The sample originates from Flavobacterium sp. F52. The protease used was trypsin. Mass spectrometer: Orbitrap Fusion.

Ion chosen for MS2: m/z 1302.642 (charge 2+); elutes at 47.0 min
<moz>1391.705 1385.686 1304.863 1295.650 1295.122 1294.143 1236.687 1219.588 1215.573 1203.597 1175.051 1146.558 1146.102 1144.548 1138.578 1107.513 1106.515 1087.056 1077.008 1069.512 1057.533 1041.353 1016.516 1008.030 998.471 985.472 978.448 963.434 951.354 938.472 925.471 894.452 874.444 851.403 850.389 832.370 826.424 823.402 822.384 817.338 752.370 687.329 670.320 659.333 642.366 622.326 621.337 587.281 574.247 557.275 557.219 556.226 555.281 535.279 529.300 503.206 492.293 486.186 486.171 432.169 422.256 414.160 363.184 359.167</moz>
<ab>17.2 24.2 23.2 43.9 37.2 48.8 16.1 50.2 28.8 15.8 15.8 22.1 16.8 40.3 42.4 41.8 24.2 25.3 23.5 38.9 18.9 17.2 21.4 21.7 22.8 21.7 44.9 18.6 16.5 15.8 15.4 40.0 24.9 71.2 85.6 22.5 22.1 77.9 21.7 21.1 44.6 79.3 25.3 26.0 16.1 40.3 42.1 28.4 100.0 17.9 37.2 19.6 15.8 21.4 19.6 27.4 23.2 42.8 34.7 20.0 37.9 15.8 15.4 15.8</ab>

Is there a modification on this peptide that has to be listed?
No, nothing to report.

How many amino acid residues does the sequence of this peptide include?
Length: 24 residues.

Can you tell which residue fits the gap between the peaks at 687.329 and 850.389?
Subtraction gives 163.060, which matches the residue mass of tyrosine (Y) (163.063).

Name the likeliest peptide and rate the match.
NSETAALYQQLGLASYAAMEAFVR, 0.99

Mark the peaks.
{"574.247": "b6", "850.389": "b8", "687.329": "b7", "823.402": "y7", "1219.588": "b11", "1294.143": "prec-NH3^2", "978.448": "b9", "752.370": "y6", "486.186": "b5-NH3", "621.337": "y5", "1144.548": "y10", "894.452": "y8", "557.219": "b6-NH3", "1215.573": "y11", "503.206": "b5", "659.333": "a7", "1087.056": "y20^2", "1106.515": "b10", "1385.686": "y13", "492.293": "y4", "832.370": "b8-H2O", "432.169": "b4", "556.226": "b6-H2O", "1057.533": "y9", "414.160": "b4-H2O"}